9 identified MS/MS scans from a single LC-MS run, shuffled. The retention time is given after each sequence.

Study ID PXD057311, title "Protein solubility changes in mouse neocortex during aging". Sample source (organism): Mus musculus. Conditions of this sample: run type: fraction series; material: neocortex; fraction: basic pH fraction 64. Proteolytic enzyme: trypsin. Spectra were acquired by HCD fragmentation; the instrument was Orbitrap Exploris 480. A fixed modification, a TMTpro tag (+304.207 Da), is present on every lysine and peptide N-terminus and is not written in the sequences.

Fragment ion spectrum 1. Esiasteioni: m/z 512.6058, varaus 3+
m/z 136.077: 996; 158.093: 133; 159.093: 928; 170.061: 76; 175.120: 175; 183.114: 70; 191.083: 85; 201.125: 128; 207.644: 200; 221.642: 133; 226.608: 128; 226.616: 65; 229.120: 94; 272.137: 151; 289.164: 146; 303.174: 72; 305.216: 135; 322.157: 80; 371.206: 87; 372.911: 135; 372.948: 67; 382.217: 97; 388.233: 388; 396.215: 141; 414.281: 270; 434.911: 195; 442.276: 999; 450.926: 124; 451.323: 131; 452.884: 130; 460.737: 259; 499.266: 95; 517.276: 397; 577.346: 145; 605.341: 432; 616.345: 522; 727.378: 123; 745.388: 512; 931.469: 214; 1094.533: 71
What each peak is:
- 175.120: y1
- 289.164: y3
- 388.233: y4
- 517.276: y5
- 616.345: y6
- 745.388: y7
- 931.469: y8
- 1094.533: y9
- 442.276: b1
- 221.642: b1^2
- 605.341: b2
- 303.174: b2^2
- 396.215: b3^2
- 460.737: b4^2
- 158.093: y1-NH3
- 272.137: y3-NH3
- 371.206: y4-NH3
- 499.266: y5-H2O
- 727.378: y7-H2O
- 414.281: a1
- 577.346: a2
- 201.125: internal EV-CO
- 229.120: internal EV
- 136.077: Y immonium
- 159.093: W immonium
- 305.216: cleaved tag
Plausible peptides:
1. HYWEVEVGGR, high, 99%
Eluted at 58.6 min

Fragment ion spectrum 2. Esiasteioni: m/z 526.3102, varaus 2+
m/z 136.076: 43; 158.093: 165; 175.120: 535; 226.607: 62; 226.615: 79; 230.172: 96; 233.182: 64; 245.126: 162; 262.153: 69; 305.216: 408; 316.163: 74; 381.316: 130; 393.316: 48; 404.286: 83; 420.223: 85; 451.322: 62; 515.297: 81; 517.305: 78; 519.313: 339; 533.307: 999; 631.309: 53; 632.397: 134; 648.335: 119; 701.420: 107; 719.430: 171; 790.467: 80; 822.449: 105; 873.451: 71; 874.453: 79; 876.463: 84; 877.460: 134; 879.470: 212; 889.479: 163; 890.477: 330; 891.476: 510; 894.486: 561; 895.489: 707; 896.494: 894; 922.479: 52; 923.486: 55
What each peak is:
- 175.120: y1
- 262.153: y2
- 420.223: y4
- 533.307: y5
- 648.335: y6
- 404.286: b1
- 519.313: b2
- 632.397: b3
- 719.430: b4
- 790.467: b5
- 158.093: y1-NH3
- 245.126: y2-NH3
- 316.163: y3-NH3
- 515.297: y5-H2O
- 631.309: y6-NH3
- 701.420: b4-H2O
- 517.305: p-H2O^2
- 305.216: cleaved tag
Plausible peptides:
1. VDLSASR, high, 99%
Eluted at 36.3 min

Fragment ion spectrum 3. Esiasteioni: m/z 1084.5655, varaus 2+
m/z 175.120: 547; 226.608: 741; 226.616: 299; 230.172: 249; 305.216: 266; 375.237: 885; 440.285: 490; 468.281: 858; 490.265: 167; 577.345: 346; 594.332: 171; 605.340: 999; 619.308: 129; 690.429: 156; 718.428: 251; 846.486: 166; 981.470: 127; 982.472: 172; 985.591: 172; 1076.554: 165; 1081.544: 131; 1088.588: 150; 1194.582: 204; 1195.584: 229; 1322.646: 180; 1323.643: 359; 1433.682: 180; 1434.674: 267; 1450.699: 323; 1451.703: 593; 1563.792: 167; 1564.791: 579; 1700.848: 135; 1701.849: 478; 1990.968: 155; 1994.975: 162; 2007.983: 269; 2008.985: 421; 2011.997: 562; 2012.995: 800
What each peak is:
- 175.120: y1
- 375.237: y3
- 490.265: y4
- 619.308: y5
- 981.470: y8
- 1194.582: y10
- 1322.646: y11
- 1450.699: y12
- 1563.792: y13
- 1700.848: y14
- 468.281: b1
- 605.340: b2
- 718.428: b3
- 846.486: b4
- 1088.588: b6
- 594.332: b7^2
- 1433.682: y12-NH3
- 440.285: a1
- 577.345: a2
- 690.429: a3
- 305.216: cleaved tag
- 1195.584: y10 M+1
- 1434.674: y12-NH3 M+1
Plausible peptides:
1. YHLQQNVQFSEDTVR, high, 99%
Eluted at 69.5 min

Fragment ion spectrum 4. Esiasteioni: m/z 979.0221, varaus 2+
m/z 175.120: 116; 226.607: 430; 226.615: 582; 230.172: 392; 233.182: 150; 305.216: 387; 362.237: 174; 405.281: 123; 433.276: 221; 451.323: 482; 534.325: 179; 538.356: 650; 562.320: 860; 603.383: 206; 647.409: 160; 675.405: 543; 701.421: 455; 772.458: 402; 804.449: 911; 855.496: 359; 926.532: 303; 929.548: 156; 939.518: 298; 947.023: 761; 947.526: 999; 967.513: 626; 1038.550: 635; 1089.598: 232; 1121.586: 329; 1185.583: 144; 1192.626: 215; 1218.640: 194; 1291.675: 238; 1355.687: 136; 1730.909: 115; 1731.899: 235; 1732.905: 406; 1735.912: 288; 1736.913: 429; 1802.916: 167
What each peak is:
- 451.323: y1
- 538.356: y2
- 701.421: y3
- 772.458: y4
- 362.237: b1
- 433.276: b2
- 562.320: b3
- 675.405: b4
- 804.449: b5
- 967.513: b6
- 1038.550: b7
- 1185.583: b8
- 855.496: y5-CH4SO
- 926.532: y6-CH4SO
- 1089.598: y7-CH4SO
- 1218.640: y8-CH4SO
- 1121.586: b8-CH4SO
- 1192.626: b9-CH4SO
- 1355.687: b10-CH4SO
- 405.281: a2
- 534.325: a3
- 647.409: a4
- 939.518: a6
- 947.023: p-CH4SO^2
- 305.216: cleaved tag
- 947.526: p-CH4SO^2 M+1
Plausible peptides:
1. GAEIEYAM(+15.99)AYSK, high, 99%
Eluted at 84.9 min

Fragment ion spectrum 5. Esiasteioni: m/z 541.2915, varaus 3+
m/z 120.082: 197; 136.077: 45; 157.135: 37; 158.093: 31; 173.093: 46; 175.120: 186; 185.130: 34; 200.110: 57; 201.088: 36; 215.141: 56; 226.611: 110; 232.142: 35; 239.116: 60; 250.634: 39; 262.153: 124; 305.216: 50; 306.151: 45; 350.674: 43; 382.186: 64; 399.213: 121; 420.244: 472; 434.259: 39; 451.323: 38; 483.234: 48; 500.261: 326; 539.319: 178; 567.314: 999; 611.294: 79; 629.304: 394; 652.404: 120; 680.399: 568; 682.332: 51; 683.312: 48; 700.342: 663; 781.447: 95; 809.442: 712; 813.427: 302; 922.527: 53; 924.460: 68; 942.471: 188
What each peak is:
- 175.120: y1
- 262.153: y2
- 399.213: y3
- 200.110: y3^2
- 500.261: y4
- 250.634: y4^2
- 629.304: y5
- 700.342: y6
- 350.674: y6^2
- 813.427: y7
- 942.471: y8
- 420.244: b1
- 567.314: b2
- 680.399: b3
- 809.442: b4
- 922.527: b5
- 158.093: y1-NH3
- 382.186: y3-NH3
- 483.234: y4-NH3
- 611.294: y5-H2O
- 306.151: y5-H2O^2
- 682.332: y6-H2O
- 683.312: y6-NH3
- 924.460: y8-H2O
- 539.319: a2
- 652.404: a3
- 781.447: a4
- 157.135: internal LA-CO
- 173.093: internal AE-CO
- 185.130: internal LA
- 201.088: internal AE
- 239.116: internal TH
- 120.082: F immonium
- 305.216: cleaved tag
Plausible peptides:
1. DFLELAETHSR, high, 99%
Eluted at 87.0 min

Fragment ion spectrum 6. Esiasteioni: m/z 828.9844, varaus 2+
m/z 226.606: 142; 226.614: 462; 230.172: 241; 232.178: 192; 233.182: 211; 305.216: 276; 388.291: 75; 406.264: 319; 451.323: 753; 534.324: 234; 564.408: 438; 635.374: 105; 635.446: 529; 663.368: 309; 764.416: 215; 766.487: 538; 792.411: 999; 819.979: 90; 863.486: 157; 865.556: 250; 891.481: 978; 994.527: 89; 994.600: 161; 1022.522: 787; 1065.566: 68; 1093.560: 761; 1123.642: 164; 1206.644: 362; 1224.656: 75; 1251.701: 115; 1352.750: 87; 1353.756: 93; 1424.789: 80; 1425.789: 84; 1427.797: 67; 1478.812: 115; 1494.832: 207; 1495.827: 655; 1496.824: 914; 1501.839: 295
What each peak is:
- 451.323: y1
- 564.408: y2
- 635.446: y3
- 766.487: y4
- 865.556: y5
- 994.600: y6
- 1123.642: y7
- 1251.701: y8
- 406.264: b1
- 534.324: b2
- 663.368: b3
- 792.411: b4
- 891.481: b5
- 1022.522: b6
- 1093.560: b7
- 1206.644: b8
- 635.374: a3
- 764.416: a4
- 863.486: a5
- 994.527: a6
- 1065.566: a7
- 819.979: p-H2O^2
- 305.216: cleaved tag
Plausible peptides:
1. TQEEVMALK, high, 99%
Eluted at 85.1 min

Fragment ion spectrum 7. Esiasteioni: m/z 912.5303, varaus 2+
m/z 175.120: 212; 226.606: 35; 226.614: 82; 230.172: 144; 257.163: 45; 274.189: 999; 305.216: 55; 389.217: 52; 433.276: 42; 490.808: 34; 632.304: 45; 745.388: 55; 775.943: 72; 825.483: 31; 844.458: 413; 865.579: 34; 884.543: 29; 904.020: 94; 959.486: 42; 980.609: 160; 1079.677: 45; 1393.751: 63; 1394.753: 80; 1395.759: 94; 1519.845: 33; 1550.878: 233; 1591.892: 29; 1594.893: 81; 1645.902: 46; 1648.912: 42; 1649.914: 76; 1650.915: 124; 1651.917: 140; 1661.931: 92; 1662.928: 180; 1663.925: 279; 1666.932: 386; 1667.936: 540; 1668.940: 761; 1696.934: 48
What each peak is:
- 175.120: y1
- 274.189: y2
- 389.217: y3
- 632.304: y5
- 745.388: y6
- 844.458: y7
- 959.486: y8
- 433.276: b1
- 865.579: b2
- 980.609: b3
- 1079.677: b4
- 1550.878: b8
- 775.943: b8^2
- 825.483: b9^2
- 257.163: y2-NH3
- 904.020: p-NH3^2
- 305.216: cleaved tag
Plausible peptides:
1. QKDVLNEDVR, high, 99%
Eluted at 49.3 min

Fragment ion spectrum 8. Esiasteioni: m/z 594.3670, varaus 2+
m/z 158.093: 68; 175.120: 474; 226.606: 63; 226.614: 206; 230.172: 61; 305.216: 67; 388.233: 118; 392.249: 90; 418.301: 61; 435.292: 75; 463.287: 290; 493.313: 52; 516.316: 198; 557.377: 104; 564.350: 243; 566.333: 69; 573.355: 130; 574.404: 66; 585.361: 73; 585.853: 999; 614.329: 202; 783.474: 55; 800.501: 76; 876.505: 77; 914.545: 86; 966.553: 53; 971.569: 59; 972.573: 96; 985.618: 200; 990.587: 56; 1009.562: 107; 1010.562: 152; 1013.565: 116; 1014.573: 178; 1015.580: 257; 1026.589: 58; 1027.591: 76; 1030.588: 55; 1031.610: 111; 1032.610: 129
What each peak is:
- 175.120: y1
- 388.233: y3
- 614.329: y5
- 418.301: b1
- 574.404: b2
- 800.501: b4
- 914.545: b5
- 158.093: y1-NH3
- 557.377: b2-NH3
- 783.474: b4-NH3
- 585.361: p-H2O^2
- 585.853: p-NH3^2
- 305.216: cleaved tag
Plausible peptides:
1. LRPENVR, fairly high, 90%
Eluted at 16.5 min

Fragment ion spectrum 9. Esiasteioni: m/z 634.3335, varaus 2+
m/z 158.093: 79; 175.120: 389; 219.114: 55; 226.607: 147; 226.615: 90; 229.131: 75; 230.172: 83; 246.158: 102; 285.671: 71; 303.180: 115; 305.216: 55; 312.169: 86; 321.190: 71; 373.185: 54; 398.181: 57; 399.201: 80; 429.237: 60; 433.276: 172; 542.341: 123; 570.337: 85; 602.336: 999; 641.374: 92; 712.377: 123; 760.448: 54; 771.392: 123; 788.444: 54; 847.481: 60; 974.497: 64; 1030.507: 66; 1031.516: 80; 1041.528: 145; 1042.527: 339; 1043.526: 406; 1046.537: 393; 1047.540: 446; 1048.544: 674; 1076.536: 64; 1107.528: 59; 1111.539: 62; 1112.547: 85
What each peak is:
- 175.120: y1
- 246.158: y2
- 433.276: b1
- 570.337: b2
- 641.374: b3
- 788.444: b4
- 158.093: y1-NH3
- 229.131: y2-NH3
- 771.392: y7-CH4SO
- 429.237: b5-H2O^2
- 542.341: a2
- 760.448: a4
- 602.336: p-CH4SO^2
- 305.216: cleaved tag
Plausible peptides:
1. QHAFSM(+15.99)AR, high, 99%
Eluted at 12.0 min